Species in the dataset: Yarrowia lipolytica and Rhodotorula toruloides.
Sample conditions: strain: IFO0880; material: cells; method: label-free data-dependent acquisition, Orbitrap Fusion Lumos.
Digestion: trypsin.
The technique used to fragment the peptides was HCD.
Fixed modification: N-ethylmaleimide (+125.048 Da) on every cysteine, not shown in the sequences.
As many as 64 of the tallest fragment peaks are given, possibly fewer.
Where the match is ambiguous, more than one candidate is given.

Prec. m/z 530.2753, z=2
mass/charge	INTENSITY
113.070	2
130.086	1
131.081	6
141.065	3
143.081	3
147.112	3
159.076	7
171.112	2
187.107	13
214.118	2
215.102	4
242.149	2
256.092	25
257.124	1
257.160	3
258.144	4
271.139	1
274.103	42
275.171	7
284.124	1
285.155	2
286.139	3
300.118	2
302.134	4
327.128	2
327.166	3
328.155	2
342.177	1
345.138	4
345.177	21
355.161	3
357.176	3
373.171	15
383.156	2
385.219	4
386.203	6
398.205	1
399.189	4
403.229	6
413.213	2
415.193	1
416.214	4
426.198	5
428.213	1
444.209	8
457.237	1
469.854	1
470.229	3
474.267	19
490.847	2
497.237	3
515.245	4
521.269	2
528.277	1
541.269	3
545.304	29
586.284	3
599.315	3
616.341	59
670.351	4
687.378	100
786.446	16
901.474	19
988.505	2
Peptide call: ASDVAAAAQQK 99%
Molecular formula: C43H74N14O17
Calculated monoisotopic mass: 1058.5356 Da
Cleavages seen: 10 of 10
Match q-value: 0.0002
Measured neutral mass: 1058.536 Da
Order not fixed by the main ion series: none
Interpreted peaks: {"130.086": "y1-NH3", "131.081": "a2", "141.065": "b2-H2O", "143.081": "int AA", "147.112": "y1", "159.076": "b2", "171.112": "int VA", "187.107": "int DV-CO", "214.118": "int AAA", "215.102": "int DV", "242.149": "int VAA", "256.092": "b3-H2O", "257.124": "int QQ", "257.160": "y2-H2O", "258.144": "y2-NH3", "271.139": "int AAQ", "274.103": "b3", "275.171": "y2", "284.124": "int SDV-H2O", "285.155": "int AAAA", "286.139": "int DVA", "302.134": "int SDV", "342.177": "int AAAQ", "345.177": "a4", "355.161": "b4-H2O", "357.176": "int DVAA", "373.171": "b4", "385.219": "y3-H2O", "386.203": "y3-NH3", "403.229": "y3", "416.214": "a5", "426.198": "b5-H2O", "444.209": "b5", "457.237": "y4-NH3", "474.267": "y4", "497.237": "b6-H2O", "515.245": "b6", "521.269": "precursor-H2O^2", "528.277": "y5-NH3", "545.304": "y5", "586.284": "b7", "599.315": "y6-NH3", "616.341": "y6", "670.351": "y7-NH3", "687.378": "y7", "786.446": "y8", "901.474": "y9", "988.505": "y10"}